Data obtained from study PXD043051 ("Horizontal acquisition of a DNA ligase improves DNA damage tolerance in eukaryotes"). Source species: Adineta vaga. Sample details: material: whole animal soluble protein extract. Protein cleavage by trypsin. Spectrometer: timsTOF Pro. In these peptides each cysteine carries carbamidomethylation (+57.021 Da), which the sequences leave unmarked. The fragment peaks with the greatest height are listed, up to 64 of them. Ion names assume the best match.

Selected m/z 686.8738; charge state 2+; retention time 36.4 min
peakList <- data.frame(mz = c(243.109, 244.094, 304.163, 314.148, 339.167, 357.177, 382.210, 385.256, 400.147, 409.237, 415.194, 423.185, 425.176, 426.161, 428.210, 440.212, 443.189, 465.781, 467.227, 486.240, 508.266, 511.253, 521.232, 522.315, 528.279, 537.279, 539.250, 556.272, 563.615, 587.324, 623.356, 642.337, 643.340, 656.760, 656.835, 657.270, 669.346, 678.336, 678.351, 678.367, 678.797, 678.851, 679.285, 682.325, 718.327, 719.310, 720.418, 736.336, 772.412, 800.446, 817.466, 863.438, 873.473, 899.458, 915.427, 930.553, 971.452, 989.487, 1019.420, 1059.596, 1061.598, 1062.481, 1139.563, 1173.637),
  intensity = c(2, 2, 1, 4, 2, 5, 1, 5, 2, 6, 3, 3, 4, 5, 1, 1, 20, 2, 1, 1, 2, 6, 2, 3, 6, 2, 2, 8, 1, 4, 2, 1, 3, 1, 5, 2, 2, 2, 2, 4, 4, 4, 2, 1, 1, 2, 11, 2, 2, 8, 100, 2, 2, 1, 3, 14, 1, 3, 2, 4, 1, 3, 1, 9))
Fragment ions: {"385.256": "y3 +PIR", "522.315": "y4 +H", "623.356": "y5 +T", "720.418": "y6 +P", "817.466": "y7 +P", "409.237": "y7^2", "930.553": "y8 +L", "465.781": "y8^2", "1059.596": "y9 +E", "1173.637": "y10 +N", "587.324": "y10^2", "314.148": "b3 +AQN", "443.189": "b4 +E", "556.272": "b5 +L", "800.446": "y7-NH3", "425.176": "b4-H2O", "426.161": "b4-NH3", "539.250": "b5-NH3", "971.452": "b9-NH3", "415.194": "a4", "528.279": "a5", "678.351": "parent-NH3^2", "243.109": "QN internal", "244.094": "NE internal", "339.167": "NEL-H2O internal", "357.177": "NEL internal"}
ID: AQNELPPTHPIR - almost certain, 99%
Modifications: none
Error: +5.2 ppm
Cleavages seen: 8 of 11
Measured neutral mass: 1371.733 Da
Peptide ends: one end was not made by the enzyme
Order taken from the database: A1-Q2, P10-R12